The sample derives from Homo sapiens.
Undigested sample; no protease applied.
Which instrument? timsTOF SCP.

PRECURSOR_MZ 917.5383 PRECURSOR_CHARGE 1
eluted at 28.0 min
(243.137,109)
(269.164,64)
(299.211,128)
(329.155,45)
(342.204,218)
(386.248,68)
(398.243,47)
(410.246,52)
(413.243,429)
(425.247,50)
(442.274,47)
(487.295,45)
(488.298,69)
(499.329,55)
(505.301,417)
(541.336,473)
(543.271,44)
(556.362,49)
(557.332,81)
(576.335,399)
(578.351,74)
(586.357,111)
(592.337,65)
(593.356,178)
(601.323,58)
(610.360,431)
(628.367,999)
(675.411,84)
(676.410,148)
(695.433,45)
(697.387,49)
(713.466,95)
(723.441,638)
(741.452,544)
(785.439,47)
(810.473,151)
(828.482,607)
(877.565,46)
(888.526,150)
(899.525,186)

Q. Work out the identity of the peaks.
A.
* 505.30 = y5
* 576.34 = y6 +A
* 675.41 = y7 +V
* 243.14 = b2 +LE
* 342.20 = b3 +V
* 413.24 = b4 +A
* 541.34 = b5 +K
* 628.37 = b6 +S
* 741.45 = b7 +L
* 828.48 = b8 +S
* 487.30 = y5-H2O
* 610.36 = b6-H2O
* 723.44 = b7-H2O
* 810.47 = b8-H2O
* 713.47 = a7
* 899.53 = prec-H2O
* 299.21 = int. VAK

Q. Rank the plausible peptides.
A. LEVAKSLSA
P(correct): 0.99
Close rivals: none

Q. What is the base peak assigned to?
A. m/z 628.367 = b6; the first 6 residues (LEVAKS), charge 1+.

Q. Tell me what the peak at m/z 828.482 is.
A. The m/z 828.482 peak is b8, meaning the first 8 residues (LEVAKSLS), charge 1+.

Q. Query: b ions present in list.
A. b2, b3, b4, b5, b6, b7 and b8.